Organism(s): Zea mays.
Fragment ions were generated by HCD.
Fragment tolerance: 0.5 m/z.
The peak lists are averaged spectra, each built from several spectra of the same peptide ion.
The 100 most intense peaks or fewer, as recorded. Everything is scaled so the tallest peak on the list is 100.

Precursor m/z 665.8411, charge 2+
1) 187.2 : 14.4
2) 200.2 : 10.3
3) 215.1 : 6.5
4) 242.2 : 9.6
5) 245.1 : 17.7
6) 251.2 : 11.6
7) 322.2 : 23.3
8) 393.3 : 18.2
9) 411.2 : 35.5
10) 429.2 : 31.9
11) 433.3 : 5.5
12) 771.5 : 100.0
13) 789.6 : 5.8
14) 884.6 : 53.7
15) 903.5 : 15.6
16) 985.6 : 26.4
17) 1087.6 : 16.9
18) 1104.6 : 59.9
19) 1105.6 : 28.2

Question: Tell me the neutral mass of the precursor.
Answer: 1329.668 Da. Working: subtract the proton mass 1.00728 from the m/z, then multiply by 2.

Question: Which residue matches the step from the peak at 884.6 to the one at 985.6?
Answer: The gap amounts to 101.0; the matching residue is threonine (T) at residue mass 101.0.

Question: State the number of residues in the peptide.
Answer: The peptide is 11 residues long.

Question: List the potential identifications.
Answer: EDTTLQLAHFR 0.99

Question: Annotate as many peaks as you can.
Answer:
y2 +FR	322.2
y6	771.5
y7 +L	884.6
y8 +T	985.6
b2 +ED	245.1
b4-H2O	429.2

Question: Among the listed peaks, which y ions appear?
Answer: y2, y6, y7 and y8.

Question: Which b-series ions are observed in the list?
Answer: b2.